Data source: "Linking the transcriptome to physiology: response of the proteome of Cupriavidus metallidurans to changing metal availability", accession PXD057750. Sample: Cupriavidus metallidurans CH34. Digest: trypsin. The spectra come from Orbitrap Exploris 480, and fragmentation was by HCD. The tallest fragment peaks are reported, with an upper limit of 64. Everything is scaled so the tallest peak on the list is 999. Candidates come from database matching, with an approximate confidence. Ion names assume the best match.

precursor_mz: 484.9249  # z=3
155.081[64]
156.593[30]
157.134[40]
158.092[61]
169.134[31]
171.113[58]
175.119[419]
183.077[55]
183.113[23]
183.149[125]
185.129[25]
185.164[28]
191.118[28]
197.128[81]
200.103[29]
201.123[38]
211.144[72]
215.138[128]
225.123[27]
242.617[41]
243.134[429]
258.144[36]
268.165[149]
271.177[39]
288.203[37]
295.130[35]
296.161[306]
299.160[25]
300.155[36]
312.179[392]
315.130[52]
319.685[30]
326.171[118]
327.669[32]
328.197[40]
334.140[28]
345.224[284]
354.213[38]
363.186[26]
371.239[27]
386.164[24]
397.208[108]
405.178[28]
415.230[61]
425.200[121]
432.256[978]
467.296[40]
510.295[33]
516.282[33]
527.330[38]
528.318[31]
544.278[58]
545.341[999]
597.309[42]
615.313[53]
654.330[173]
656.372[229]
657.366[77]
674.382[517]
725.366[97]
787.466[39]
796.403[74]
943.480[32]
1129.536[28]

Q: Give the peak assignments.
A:
- y2++, 156.593
- y1-NH3, 158.092
- y1, 175.119
- a2, 183.149
- AAG internal, 200.103
- b2, 211.144
- y4++, 242.617
- y5++, 299.160
- LDA internal, 300.155
- y2, 312.179
- PLD internal, 326.171
- y6++, 327.669
- DAF internal, 334.140
- y7++, 363.186
- PLDA internal, 397.208
- DAFA internal, 405.178
- b5, 510.295
- PLDAF internal, 544.278
- y5, 597.309
- PLDAFA internal, 615.313
- y6, 654.330
- b6, 657.366
- y7, 725.366
- y8, 796.403
- y9, 943.480
- y11, 1129.536

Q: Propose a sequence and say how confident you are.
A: IPLDAFAAGLGDHR (0.99)

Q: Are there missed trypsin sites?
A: None.

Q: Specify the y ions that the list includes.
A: y1, y2, y4, y5, y6, y7, y8, y9 and y11.

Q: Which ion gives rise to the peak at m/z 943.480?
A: The ion y9 accounts for m/z 943.480: the last 9 residues (FAAGLGDHR), charge 1+.

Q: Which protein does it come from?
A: Alcohol dehydrogenase, zinc-binding (adh, Q1LBH2), residues 283 to 296.